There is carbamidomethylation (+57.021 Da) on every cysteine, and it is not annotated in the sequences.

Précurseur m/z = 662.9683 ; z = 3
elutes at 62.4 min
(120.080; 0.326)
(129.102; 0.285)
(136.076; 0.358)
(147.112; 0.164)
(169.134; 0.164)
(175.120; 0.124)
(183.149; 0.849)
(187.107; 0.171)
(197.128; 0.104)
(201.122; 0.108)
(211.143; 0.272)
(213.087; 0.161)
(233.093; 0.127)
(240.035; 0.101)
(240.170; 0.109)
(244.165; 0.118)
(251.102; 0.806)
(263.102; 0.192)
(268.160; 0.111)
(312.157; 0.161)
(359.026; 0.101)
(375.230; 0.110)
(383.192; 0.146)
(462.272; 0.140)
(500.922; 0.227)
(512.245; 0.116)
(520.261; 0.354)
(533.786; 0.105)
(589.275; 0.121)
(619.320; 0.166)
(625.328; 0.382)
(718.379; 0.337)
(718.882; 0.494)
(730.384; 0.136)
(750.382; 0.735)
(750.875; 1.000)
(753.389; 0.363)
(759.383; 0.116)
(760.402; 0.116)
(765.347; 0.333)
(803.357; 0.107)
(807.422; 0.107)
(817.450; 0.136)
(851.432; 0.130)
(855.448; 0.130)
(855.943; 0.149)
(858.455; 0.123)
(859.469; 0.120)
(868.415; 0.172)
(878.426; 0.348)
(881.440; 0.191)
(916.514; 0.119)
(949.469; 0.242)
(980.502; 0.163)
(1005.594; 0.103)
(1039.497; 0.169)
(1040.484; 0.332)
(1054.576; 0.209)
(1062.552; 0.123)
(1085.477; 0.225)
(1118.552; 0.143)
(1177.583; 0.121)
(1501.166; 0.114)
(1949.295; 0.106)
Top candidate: DVTCDLVVGCDGAYSTVR
Posterior probability: 90%
Alternative assignments: none
Monoisotopic mass: 1985.8823 Da | Precursor mass error: +0.4 ppm | Explained intensity: 15% | Bonds covered: 8 of 17 | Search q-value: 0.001 | Protein match: Kynurenine 3-monooxygenase (Kmo, Q91WN4) | Position in protein: 157-174 | Measured neutral mass: 1985.883 Da
Assignments:
  175.120 y(1)
  375.230 y(3)
  462.272 y(4)
  625.328 y(5)
  753.389 y(7)
  868.415 y(8)
  1085.477 y(10)
  803.357 b(7)
  187.107 a(2)
  136.076 Imm-Y

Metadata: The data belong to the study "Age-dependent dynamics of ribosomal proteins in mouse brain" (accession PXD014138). Biological source: Mus musculus. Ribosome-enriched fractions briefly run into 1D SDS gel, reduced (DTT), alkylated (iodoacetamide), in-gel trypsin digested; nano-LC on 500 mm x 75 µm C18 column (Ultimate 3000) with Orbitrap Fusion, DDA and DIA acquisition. The sample: strain: CD-1 IGS. Digestion enzyme: trypsin. These spectra were measured on Orbitrap Fusion.